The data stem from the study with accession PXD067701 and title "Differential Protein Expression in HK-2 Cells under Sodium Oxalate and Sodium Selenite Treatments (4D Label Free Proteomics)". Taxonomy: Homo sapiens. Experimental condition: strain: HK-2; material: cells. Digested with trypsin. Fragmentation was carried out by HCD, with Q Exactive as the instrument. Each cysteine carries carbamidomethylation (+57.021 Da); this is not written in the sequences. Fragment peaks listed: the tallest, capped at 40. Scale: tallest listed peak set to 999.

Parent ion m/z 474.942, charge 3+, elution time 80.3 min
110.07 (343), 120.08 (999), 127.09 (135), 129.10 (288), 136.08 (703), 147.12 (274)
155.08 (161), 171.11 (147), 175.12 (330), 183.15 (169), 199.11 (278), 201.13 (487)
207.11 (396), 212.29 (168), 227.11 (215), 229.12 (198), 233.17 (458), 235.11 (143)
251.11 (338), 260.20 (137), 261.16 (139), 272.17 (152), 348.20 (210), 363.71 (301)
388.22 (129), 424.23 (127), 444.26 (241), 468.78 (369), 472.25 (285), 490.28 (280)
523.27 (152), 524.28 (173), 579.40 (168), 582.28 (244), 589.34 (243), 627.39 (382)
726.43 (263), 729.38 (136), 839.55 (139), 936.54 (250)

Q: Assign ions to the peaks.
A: immonium F (120.08), a2 (233.17), y8 2+ (468.78), immonium H (110.07), y1 (175.12), y6 2+ (363.71), y4 (490.28), y8 (936.54), y5 (589.34), internal PLH (348.20), y9-H2O 2+ (524.28), y2 (272.17), b2 (261.16)

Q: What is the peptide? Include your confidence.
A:
1. LFPEPLHVFAPR - near certain

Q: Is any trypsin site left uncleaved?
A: Zero.

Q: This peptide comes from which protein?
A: DNA (cytosine-5)-methyltransferase 1 (DNMT1, P26358), residues 1326 to 1337.